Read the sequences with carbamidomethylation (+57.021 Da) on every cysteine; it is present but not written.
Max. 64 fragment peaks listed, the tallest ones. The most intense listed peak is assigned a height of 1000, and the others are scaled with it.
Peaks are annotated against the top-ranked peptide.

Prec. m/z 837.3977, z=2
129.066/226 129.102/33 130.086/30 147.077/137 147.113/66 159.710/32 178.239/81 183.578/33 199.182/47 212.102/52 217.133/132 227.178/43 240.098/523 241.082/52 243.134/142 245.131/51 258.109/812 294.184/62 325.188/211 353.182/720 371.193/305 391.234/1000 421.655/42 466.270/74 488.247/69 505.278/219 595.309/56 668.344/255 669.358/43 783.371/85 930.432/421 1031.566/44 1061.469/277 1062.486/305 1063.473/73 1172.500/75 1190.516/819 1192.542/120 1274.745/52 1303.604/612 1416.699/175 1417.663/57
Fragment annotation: {"147.113": "y1+", "294.184": "y2+", "391.234": "y3+", "505.278": "y4+", "668.344": "y5+", "783.371": "y6+", "930.432": "y7+", "1061.469": "y8+", "1190.516": "y9+", "1303.604": "y10+", "1416.699": "y11+", "258.109": "b2+", "371.193": "b3+", "129.102": "y1-H2O+", "130.086": "y1-NH3+", "488.247": "y4-NH3+", "1172.500": "y9-H2O+", "240.098": "b2-H2O+", "241.082": "b2-NH3+", "353.182": "b3-H2O+", "466.270": "b4-H2O+", "595.309": "b5-H2O+", "199.182": "int. LL-CO", "212.102": "int. NP", "217.133": "int. PF-CO", "227.178": "int. LL", "243.134": "int. LE", "245.131": "int. PF"}
First choice: EQLLEMFDYNPFK
Est. probability: 99%
Competing matches: n/a
Modified residues: none | Elemental formula: C78H112N16O23S | Calculated mass: 1672.7807 Da | Error: +0.1 ppm | Explained intensity: 83% | Neutral mass: 1672.781 Da | Order not fixed by the main ion series: E1-Q2

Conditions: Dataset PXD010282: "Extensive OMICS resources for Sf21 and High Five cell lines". The study's record names Spodoptera frugiperda and Trichoplusia ni. Experimental condition: strain: High Five; material: cells; extract: tryptic peptides, high pH reversed-phase prefractionated; method: MaxQuant Andromeda peak list, HCD FTMS. The proteins were cleaved with trypsin. Processing: isotope clusters collapsed and converted to charge 1; other peaks left as measured.